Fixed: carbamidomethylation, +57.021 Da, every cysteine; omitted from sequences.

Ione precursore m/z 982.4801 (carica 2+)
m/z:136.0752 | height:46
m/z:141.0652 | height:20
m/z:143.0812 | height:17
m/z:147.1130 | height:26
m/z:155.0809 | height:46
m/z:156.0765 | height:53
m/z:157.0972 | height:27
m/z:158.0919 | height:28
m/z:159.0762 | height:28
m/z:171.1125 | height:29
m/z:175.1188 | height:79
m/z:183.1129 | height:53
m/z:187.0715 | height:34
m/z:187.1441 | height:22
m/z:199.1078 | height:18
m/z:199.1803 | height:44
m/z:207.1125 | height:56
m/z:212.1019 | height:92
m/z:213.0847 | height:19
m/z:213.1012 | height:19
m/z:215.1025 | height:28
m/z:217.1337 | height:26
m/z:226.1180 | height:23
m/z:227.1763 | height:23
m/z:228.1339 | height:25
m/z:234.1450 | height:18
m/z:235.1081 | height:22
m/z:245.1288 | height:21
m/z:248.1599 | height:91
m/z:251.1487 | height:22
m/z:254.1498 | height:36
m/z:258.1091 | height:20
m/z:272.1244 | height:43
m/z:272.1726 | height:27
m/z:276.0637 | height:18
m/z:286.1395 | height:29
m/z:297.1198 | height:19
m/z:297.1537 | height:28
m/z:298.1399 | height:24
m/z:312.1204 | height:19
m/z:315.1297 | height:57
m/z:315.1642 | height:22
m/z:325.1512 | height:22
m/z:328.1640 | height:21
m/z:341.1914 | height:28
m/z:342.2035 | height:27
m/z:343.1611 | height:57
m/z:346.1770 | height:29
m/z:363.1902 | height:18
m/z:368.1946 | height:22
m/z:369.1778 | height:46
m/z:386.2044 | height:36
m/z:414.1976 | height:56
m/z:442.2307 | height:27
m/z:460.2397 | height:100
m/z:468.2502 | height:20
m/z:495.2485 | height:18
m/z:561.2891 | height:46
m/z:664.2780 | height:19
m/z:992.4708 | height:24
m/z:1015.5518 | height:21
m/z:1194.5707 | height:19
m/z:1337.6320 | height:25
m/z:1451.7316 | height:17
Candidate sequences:
* AGVDAVNPFTSCALTPDTK - near certain, 99%
Molecular formula: C84H134N22O30S; Monoisotopic mass: 1962.9357 Da; Precursor error: +5.1 ppm; Backbone bonds with an ion: 10 of 18; Measured neutral mass: 1962.946 Da; Peptide ends: one end was not made by the enzyme; Order not fixed by the main ion series: A1-V3, V6-N7, P8-T10, S11-L14
Fragment matches:
147.1130 → y1
228.1339 → b3
248.1599 → y2
272.1244 → int. GVD
286.1395 → int. VDA
315.1642 → a4
325.1512 → b4-H2O
328.1640 → int. PFT-H2O
343.1611 → b4
346.1770 → int. PFT
363.1902 → y3
386.2044 → a5
414.1976 → b5
442.2307 → y4-H2O
460.2397 → y4
561.2891 → y5
664.2780 → int. PFTSCA
992.4708 → y9
1337.6320 → y12

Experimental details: Sample source (organism): Chlamydomonas reinhardtii. The study characterises the ciliary glycocalyx of Chlamydomonas reinhardtii, whose main component is the mucin-like glycoprotein FMG1B, using cryo-EM, cryo-ET and proteomics, and compares wild type with fmg1b and fmg1a-fmg1b mutants. The runs deposited here are in-source CID LC-MS/MS analyses of isolated cilia from the wild-type strain, used to identify N-glycosites of FMG1B. Sample conditions: strain: M32; genotype: wild type; material: isolated cilia. Peptides were generated by digestion with trypsin. The mass spectrometer used was Q Exactive HF, with HCD as the fragmentation method.